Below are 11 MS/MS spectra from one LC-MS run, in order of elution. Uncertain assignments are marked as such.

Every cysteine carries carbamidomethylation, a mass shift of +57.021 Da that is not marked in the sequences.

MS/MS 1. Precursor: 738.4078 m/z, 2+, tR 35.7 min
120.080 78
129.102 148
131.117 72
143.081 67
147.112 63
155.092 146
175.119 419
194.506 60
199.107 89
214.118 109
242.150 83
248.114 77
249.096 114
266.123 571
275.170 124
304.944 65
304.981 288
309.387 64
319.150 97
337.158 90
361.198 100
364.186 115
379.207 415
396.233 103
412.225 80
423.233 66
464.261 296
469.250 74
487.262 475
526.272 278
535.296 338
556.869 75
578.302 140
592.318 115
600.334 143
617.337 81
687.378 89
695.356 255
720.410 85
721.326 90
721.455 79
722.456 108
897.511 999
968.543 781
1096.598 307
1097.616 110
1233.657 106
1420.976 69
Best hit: LQHQAPLSIPTNR via the M+1 peak
Reliability: 99%
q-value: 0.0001
Residues whose order the peaks leave open: L1-Q2, P6-L7, P10-N12
Fragment ions: 175.119 is y1 +R, 487.262 is y4 +PTN, 600.334 is y5 +I, 687.378 is y6 +S, 897.511 is y8 +PL, 968.543 is y9 +A, 1096.598 is y10 +Q, 1233.657 is y11 +H, 617.337 is y11^2, 242.150 is b2 +LQ, 379.207 is b3 +H, 578.302 is b5 +QA, 469.250 is y4-18, 361.198 is b3-18, 199.107 is PT internal, 266.123 is QH internal, 337.158 is HQA internal

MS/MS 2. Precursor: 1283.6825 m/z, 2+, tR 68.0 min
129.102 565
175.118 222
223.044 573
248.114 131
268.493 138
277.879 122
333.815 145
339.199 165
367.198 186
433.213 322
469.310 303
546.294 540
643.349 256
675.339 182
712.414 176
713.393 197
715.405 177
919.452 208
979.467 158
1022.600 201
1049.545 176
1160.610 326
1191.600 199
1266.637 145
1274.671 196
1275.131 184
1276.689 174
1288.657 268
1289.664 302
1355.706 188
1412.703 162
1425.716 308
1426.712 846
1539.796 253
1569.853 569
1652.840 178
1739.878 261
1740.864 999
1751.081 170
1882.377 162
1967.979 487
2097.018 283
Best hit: INKIENISNLHQLQMLELGSNR via the M+2 peak
Reliability: 99%
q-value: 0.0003
Residues whose order the peaks leave open: I1-I4, E5-I7, N9-L10, L13-Q14, M15-L16, G19-N21
Fragment ions: 175.118 is y1 +R, 433.213 is y4 +GSN, 546.294 is y5 +L, 675.339 is y6 +E, 919.452 is y8 +ML, 1160.610 is y10 +LQ, 1288.657 is y11 +Q, 1425.716 is y12 +H, 1652.840 is y14 +NL, 1739.878 is y15 +S, 469.310 is b4, 1276.689 is b11, 339.199 is b3-17, 1289.664 is y11 13C, 1426.712 is y12 13C

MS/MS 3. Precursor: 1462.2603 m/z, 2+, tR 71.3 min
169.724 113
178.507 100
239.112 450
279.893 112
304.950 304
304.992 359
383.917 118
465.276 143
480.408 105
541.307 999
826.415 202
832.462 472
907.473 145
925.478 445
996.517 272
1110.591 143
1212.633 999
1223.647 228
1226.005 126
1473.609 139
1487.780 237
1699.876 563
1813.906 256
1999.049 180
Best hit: HTLITEMVALNPDFKPPADYKPPATR via the M+1 peak
Reliability: 90%
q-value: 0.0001
Residues whose order the peaks leave open: H1-T2, T5-M7, P12-D13, F14-K15, P16-D19, Y20-K21, P22-R26
Fragment ions: 541.307 is y5, 832.462 is y7 +YK, 1212.633 is y11, 1487.780 is y13 +FK, 1699.876 is y15 +PD, 1813.906 is y16 +N, 907.473 is y16^2, 239.112 is b2 +HT, 465.276 is b4 +LI, 826.415 is b7 +TEM, 925.478 is b8 +V, 996.517 is b9 +A, 1223.647 is b11 +LN

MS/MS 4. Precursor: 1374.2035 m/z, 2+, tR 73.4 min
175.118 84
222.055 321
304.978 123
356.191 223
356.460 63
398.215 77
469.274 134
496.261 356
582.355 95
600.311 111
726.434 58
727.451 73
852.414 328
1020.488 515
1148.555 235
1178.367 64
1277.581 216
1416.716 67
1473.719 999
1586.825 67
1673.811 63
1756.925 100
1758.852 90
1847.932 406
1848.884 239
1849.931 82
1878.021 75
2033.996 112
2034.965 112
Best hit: ILGGQLMSVSSSLPVEGAPAPQMPHSR via the M+1 peak
Reliability: 99%
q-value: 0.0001
Residues whose order the peaks leave open: I1-Q5, S8-V9, P14-V15, G17-A18, P19-A20, P21-M23, P24-S26
Fragment ions: 175.118 is y1 +R, 496.261 is y4 +PHS, 852.414 is y7 +PQM, 1020.488 is y9 +PA, 1148.555 is y11 +GA, 1277.581 is y12 +E, 1473.719 is y14 +PV, 1586.825 is y15 +L, 1673.811 is y16 +S, 1847.932 is y18 +SS, 2033.996 is y20 +SV, 469.274 is b5, 582.355 is b6 +L, 356.191 is LGGQ internal

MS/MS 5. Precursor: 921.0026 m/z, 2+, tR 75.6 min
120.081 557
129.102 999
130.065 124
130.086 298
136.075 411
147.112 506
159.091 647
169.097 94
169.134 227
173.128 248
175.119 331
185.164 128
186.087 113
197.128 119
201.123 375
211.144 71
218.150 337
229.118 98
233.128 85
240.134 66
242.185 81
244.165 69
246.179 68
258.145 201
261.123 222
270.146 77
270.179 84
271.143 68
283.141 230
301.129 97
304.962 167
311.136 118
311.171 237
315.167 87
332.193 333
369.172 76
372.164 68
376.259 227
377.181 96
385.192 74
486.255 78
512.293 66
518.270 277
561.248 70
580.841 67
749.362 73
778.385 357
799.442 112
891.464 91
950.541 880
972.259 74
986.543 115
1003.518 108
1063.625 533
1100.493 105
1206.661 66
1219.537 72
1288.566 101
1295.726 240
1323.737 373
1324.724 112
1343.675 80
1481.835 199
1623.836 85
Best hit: GQLGRPILDIPYWNAK
Reliability: 99%
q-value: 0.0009
Residues whose order the peaks leave open: G1-Q2, L3-R5, P6-D9
Fragment ions: 147.112 is y1 +K, 218.150 is y2 +A, 332.193 is y3 +N, 518.270 is y4 +W, 778.385 is y6 +PY, 891.464 is y7 +I, 186.087 is b2 +GQ, 512.293 is b5 +LGR, 950.541 is b9, 1063.625 is b10 +I, 580.841 is b11^2 +P, 1323.737 is b12 +Y, 129.102 is y1-18, 130.086 is y1-17, 201.123 is y2-17, 315.167 is y3-17, 211.144 is PI internal, 229.118 is LD internal, 233.128 is PY-28 internal, 261.123 is PY internal, 301.129 is WN internal, 372.164 is WNA internal, 561.248 is PYWN internal, 136.075 is imm. Y, 159.091 is imm. W

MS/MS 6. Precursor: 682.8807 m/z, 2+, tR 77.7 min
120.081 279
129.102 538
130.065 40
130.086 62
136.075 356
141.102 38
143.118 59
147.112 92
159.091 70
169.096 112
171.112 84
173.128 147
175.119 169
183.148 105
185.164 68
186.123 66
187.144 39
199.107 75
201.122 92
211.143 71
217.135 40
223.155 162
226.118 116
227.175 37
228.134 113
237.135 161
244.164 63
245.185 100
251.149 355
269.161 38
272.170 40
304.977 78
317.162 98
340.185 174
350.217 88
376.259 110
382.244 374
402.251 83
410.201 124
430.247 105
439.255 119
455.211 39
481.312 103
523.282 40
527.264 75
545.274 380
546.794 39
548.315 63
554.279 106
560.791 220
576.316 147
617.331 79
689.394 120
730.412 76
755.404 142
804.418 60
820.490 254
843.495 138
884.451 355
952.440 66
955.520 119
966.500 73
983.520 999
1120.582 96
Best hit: KGMLDPLEVHLL
Reliability: 99%
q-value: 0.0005
Residues whose order the peaks leave open: K1-G2, P6-L7
Fragment ions: 245.185 is y2 +LL, 382.244 is y3 +H, 481.312 is y4 +V, 820.490 is y7 +PLE, 186.123 is b2 +KG, 317.162 is b3 +M, 430.247 is b4 +L, 545.274 is b5 +D, 755.404 is b7 +PL, 884.451 is b8 +E, 983.520 is b9 +V, 1120.582 is b10 +H, 560.791 is b10^2, 617.331 is b11^2 +L, 227.175 is y2-18, 169.096 is b2-17, 527.264 is b5-18, 966.500 is b9-17, 402.251 is a4, 955.520 is a9, 183.148 is PL-28 internal, 211.143 is PL internal, 223.155 is HL-28 internal, 237.135 is VH internal, 251.149 is HL internal, 340.185 is PLE internal, 350.217 is VHL internal, 439.255 is LDPL internal, 455.211 is DPLE internal, 576.316 is PLEVH internal, 689.394 is PLEVHL internal

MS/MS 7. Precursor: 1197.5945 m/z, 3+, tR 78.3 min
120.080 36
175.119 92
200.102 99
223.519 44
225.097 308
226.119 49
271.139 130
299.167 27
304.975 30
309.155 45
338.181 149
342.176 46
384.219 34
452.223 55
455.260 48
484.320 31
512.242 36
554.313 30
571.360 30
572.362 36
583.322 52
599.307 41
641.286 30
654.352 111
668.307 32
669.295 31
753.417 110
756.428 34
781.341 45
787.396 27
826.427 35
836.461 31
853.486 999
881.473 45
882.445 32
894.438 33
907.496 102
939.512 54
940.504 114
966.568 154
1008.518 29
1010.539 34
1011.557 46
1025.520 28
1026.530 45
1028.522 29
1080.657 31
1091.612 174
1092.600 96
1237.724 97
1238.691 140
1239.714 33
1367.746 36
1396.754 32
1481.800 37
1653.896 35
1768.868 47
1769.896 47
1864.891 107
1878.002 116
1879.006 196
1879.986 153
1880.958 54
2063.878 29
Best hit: SHLNFSVLESPALHCQPSTSSAFPIGSSGFSLVK via the M+2 peak
Reliability: 60%
Fragment ions: 881.473 is y9, 1091.612 is y11 +PI, 1238.691 is y12 +F, 1396.754 is y14 +SA, 225.097 is b2 +SH, 338.181 is b3 +L, 452.223 is b4 +N, 668.307 is b6-18, 669.295 is b6-17, 120.080 is imm. F

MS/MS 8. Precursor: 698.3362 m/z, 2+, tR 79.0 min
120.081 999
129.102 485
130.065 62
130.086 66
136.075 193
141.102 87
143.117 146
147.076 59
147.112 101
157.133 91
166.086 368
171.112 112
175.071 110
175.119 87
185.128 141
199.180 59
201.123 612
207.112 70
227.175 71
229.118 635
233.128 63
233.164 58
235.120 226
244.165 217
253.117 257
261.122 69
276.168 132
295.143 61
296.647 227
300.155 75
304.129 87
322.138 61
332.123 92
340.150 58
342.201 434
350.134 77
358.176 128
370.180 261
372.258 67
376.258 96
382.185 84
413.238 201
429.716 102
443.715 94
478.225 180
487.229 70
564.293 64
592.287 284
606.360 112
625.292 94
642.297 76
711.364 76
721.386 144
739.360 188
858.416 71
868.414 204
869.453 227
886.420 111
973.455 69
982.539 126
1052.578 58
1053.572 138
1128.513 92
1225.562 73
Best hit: VAPPYPHFFSSF
Reliability: 80%
Fragment ions: 166.086 is y1 +F, 253.117 is y2 +S, 340.150 is y3 +S, 1128.513 is y9, 1225.562 is y10 +P, 171.112 is b2 +VA, 322.138 is y3-18, 143.117 is a2, 358.176 is PPY internal, 382.185 is PHF internal, 592.287 is PPYPH internal, 642.297 is PYPHF internal, 120.081 is imm. F, 136.075 is imm. Y

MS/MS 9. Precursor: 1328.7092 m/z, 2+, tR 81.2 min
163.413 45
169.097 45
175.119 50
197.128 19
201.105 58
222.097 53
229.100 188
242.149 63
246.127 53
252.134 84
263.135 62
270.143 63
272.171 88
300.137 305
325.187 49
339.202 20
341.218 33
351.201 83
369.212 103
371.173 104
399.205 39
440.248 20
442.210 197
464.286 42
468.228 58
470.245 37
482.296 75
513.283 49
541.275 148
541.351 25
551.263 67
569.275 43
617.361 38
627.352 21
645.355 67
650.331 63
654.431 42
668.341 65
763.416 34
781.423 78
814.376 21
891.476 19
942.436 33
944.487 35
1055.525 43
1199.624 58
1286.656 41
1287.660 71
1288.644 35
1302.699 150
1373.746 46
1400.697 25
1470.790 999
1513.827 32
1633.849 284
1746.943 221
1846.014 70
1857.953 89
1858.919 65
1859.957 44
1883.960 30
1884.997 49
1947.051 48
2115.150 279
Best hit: AAVPMAPATVLYPAPAYTSELGLVPR via the M+1 peak
Reliability: 99%
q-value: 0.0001
Residues whose order the peaks leave open: A1-V3, P7-A8, P15-E20, G22-V24
Fragment ions: 175.119 is y1 +R, 272.171 is y2 +P, 541.351 is y5 +GLV, 654.431 is y6 +L, 1302.699 is y12, 1373.746 is y13 +A, 1470.790 is y14 +P, 1633.849 is y15 +Y, 1746.943 is y16 +L, 1846.014 is y17 +V, 1947.051 is y18 +T, 2115.150 is y20 +PA, 242.149 is b3 +AAV, 339.202 is b4 +P, 470.245 is b5 +M, 541.275 is b6 +A, 891.476 is b10-18, 513.283 is a6, 169.097 is AP internal, 197.128 is VP internal, 201.105 is PM-28 internal, 229.100 is PM internal, 252.134 is PAT-18 internal, 270.143 is PAT internal, 300.137 is PMA internal, 369.212 is PATV internal, 371.173 is MAPA internal, 399.205 is AVPM internal, 468.228 is PMAPA internal, 482.296 is PATVL internal, 569.275 is PMAPAT internal

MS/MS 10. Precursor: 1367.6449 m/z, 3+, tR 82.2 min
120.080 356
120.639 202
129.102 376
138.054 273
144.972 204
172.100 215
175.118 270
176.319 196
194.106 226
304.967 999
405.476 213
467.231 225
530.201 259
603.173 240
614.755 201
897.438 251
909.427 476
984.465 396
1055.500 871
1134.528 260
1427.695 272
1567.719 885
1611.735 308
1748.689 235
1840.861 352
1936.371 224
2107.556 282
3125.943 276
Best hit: KGFDFQWPQPDKPMFFYVTQGQEEIASSGTSYLNR via the M+2 peak
Reliability: 60%
Fragment ions: 175.118 is y1 +R, 897.438 is y8, 984.465 is y9 +S, 1055.500 is y10 +A, 1611.735 is y15, 1840.861 is y17 +TQ, 909.427 is b7, 1134.528 is b9 +PQ, 120.080 is imm. F

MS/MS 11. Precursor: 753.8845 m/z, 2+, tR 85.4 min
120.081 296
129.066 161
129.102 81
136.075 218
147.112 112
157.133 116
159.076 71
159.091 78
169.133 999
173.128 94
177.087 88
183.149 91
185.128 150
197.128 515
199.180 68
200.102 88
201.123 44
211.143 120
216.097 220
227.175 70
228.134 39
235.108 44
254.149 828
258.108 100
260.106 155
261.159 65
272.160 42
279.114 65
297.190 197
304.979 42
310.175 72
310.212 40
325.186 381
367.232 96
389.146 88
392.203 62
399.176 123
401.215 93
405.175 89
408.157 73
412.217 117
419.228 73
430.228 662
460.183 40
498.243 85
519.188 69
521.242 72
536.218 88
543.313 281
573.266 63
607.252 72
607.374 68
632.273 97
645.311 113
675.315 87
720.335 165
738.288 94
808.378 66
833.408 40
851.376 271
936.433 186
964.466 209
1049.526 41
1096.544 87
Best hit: LAMQEFMILPVGAS
Reliability: 99%
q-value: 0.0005
Residues whose order the peaks leave open: L1-A2, M3-E5, P10-G12, A13-S14
Fragment ions: 177.087 is y2 +AS, 430.228 is y5 +PVG, 543.313 is y6 +L, 185.128 is b2 +LA, 573.266 is b5 +MQE, 720.335 is b6 +F, 851.376 is b7 +M, 964.466 is b8 +I, 159.076 is y2-18, 216.097 is y3-18, 412.217 is y5-18, 157.133 is a2, 228.134 is VGA internal, 254.149 is PVG internal, 310.212 is LPV internal, 325.186 is PVGA internal, 367.232 is LPVG internal, 389.146 is MQE internal, 405.175 is QEF internal, 408.157 is EFM internal, 460.183 is AMQE internal, 521.242 is EFMI internal, 536.218 is MQEF internal, 120.081 is imm. F

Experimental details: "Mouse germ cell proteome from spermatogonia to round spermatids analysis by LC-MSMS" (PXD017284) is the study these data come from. The sample comes from Mus musculus. Conditions of this sample: material: male germ cells; fraction: fraction 5. Cleaved with trypsin. Setup: Q Exactive HF, HCD.